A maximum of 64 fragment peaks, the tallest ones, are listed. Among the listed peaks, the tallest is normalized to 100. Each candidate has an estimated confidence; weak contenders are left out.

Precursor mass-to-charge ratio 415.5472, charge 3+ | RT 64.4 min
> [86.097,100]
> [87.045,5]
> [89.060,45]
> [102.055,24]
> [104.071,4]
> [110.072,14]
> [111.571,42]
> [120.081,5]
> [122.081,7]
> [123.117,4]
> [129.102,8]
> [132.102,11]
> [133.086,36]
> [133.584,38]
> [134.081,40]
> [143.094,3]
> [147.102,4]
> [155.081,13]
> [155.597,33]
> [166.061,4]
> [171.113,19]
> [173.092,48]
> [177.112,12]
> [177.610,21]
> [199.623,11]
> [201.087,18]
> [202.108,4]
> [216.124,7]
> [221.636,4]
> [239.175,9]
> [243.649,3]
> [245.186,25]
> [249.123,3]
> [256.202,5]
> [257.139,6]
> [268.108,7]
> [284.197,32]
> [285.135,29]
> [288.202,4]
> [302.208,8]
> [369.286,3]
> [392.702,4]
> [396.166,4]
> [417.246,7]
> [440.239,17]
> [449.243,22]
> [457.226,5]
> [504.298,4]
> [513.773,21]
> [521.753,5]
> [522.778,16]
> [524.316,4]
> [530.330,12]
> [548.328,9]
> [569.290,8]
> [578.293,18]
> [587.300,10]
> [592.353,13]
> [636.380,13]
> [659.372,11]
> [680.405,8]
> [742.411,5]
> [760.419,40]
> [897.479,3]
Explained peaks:
- 132.10: y(1) +L
- 288.20: y(2) +R
- 417.25: y(3) +E
- 530.33: y(4) +L
- 659.37: y(5) +E
- 760.42: y(6) +T
- 897.48: y(7) +H
- 449.24: y(7)^2
- 522.78: y(8)^2 +F
- 587.30: y(9)^2 +E
- 201.09: b(2) +AE
- 742.41: y(6)-H2O
- 440.24: y(7)-H2O^2
- 513.77: y(8)-H2O^2
- 578.29: y(9)-H2O^2
- 173.09: a(2)
- 86.10: immonium L/I
- 102.06: immonium E
- 110.07: immonium H
- 120.08: immonium F
Peptide call: AEFHTELERL, firm, 99%
Elemental formula: C55H85N15O18
Error: +0.1 ppm
Explained intensity: 41%
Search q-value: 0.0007
Protein match: 26S proteasome non-ATPase regulatory subunit 8 (PSMD8, P48556)
Taxon: Homo sapiens

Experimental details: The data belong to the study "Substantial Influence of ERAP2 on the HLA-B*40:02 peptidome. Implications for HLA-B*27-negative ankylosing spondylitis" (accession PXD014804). Source organism: Homo sapiens. Conditions of this sample: strain: HMy2.C1R transfected with HLA-B*40:02; material: B lymphoblastoid cells; extract: HLA class I-bound peptides (W6/32 immunoaffinity, acid elution). Take into account that no protease digestion was applied to these peptides. MS instrument: Q Exactive | fragmentation: HCD.